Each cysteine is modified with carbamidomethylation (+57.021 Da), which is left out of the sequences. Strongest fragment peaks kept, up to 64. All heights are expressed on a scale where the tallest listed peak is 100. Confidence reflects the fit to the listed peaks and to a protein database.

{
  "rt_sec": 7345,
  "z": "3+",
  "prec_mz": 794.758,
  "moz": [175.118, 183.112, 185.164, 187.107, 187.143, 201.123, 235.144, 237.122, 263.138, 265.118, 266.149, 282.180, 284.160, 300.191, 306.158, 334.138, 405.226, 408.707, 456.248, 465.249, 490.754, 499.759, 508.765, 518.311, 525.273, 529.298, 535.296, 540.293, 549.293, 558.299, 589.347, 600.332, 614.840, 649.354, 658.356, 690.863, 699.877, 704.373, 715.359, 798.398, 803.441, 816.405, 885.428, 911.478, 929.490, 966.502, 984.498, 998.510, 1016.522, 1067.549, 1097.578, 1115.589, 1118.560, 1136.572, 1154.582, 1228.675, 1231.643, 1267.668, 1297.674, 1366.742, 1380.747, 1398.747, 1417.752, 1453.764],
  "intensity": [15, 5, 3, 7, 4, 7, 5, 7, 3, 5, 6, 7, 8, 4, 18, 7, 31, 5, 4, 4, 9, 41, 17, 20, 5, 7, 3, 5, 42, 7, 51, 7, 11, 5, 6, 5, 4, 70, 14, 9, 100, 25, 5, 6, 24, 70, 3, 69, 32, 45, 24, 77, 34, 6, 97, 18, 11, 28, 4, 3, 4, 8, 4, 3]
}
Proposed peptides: {"KGETLADTISVISTYVDAIVMR": 0.99}
Modified residues: none; Molecular formula: C104H176N26O35S; Calculated mass: 2381.2512 Da; Bonds covered: 17 of 21; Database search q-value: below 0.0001; From protein: Aspartate carbamoyltransferase catalytic subunit (pyrB, P0A788); Position in protein: 85-106; Order not shown by the fragments: K1-L5
Peak identities: 175.118 is y1, 306.158 is y2, 405.226 is y3, 518.311 is y4, 589.347 is y5, 704.373 is y6, 803.441 is y7, 966.502 is y8, 1067.549 is y9, 1154.582 is y10, 1267.668 is y11, 1366.742 is y12, 1453.764 is y13, 529.298 is b5, 600.332 is b6, 715.359 is b7, 816.405 is b8, 408.707 is b8^2, 929.490 is b9, 465.249 is b9^2, 1016.522 is b10, 508.765 is b10^2, 1115.589 is b11, 558.299 is b11^2, 1228.675 is b12, 614.840 is b12^2, 658.356 is b13^2, 525.273 is y9-18^2, 1136.572 is y10-18, 798.398 is b8-18, 911.478 is b9-18, 456.248 is b9-18^2, 998.510 is b10-18, 499.759 is b10-18^2, 1097.578 is b11-18, 549.293 is b11-18^2, 649.354 is b13-18^2, 1398.747 is b14-18, 699.877 is b14-18^2, 183.112 is int IS-18, 187.107 is int SV, 201.123 is int IS, 235.144 is int YV-28, 237.122 is int TY-28, 263.138 is int YV, 265.118 is int TY, 282.180 is int ISV-18, 300.191 is int ISV

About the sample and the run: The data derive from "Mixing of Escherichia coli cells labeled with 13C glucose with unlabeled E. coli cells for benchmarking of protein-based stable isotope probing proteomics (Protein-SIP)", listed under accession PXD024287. The sample originates from Escherichia coli. The sample: strain: K-12; material: cell pellet; medium: M9 minimal medium with glucose. Enzyme used for proteolysis: trypsin. Instrument: Q Exactive Plus, HCD.